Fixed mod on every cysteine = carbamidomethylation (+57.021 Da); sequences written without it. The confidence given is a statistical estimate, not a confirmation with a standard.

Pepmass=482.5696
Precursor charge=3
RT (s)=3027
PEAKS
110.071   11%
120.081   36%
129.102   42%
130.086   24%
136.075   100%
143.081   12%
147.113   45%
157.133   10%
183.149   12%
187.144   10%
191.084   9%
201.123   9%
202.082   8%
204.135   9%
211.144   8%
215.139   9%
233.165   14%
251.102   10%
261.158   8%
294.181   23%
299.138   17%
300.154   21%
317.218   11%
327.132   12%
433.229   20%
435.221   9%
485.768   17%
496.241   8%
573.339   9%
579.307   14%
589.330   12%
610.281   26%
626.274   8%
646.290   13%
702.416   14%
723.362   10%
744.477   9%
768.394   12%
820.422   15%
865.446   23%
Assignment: LADYYPINSDFK - confident
Mods: none
Formula: C68H96N14O21
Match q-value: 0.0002
Source protein: Electrogenic sodium bicarbonate cotransporter 1 (Slc4a4, O88343)
Location: 607-618
Measured neutral mass: 1444.687 Da
Stretches of unproven order: L1-D3, S9-D10
Annotation: [(120.08, "immonium F"), (129.10, "y_1-H2O"), (130.09, "y_1-NH3"), (136.08, "immonium Y"), (147.11, "y_1"), (157.13, "a_2"), (183.15, "PI-CO internal"), (202.08, "NS internal"), (211.14, "PI internal"), (294.18, "y_2"), (299.14, "YY-CO internal"), (300.15, "b_3"), (327.13, "YY internal"), (496.24, "y_4"), (610.28, "y_5"), (626.27, "b_5"), (723.36, "y_6"), (820.42, "y_7")]

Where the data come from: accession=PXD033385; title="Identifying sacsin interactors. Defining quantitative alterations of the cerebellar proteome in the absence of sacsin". Organisms in this study: Homo sapiens and Mus musculus. Recorded for this sample: strain: C57BL/6; material: cerebellum; genotype: wild type; extract: whole tissue lysate (8 M urea); method: Orbitrap Exploris 480. Proteins were proteolysed with trypsin. The method of fragmentation was HCD.